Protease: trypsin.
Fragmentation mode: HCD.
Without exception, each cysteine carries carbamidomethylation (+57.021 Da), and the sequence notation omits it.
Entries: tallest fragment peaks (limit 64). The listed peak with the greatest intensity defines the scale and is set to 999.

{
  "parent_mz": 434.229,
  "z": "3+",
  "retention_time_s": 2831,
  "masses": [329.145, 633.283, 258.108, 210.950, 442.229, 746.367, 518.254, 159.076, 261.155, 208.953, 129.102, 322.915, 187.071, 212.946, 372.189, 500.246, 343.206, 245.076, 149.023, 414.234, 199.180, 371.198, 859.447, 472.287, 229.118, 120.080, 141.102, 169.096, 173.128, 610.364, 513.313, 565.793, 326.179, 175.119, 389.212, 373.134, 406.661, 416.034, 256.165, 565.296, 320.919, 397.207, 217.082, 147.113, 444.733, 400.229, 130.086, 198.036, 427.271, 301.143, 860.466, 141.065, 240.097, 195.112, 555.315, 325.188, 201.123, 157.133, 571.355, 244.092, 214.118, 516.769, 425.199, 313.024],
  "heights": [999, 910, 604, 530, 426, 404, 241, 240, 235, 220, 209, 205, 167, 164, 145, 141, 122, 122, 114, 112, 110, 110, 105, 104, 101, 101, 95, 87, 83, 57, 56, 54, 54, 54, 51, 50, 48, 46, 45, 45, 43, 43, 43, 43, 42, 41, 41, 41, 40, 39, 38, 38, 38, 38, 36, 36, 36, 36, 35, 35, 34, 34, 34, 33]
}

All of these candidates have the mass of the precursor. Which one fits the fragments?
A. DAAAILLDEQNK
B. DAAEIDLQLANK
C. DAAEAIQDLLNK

Best fit: A
The counts of b and y ions that match are 13 for A, 4 for B and 4 for C.

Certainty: 99%
Fragment ions:
329.145,b4
633.283,y5
258.108,b3
442.229,b5
746.367,y6
518.254,y4
159.076,a2
261.155,y2
129.102,y1-18
187.071,b2
372.189,y3-17
500.246,y4-18
245.076,internal DE
414.234,a5
859.447,y7
229.118,internal LD
389.212,y3
373.134,internal DEQ
256.165,internal AAI
217.082,internal DE-28
147.113,y1
130.086,y1-17
240.097,b3-18
195.112,y3(2+)
555.315,b6
201.123,internal LD-28
214.118,internal AAA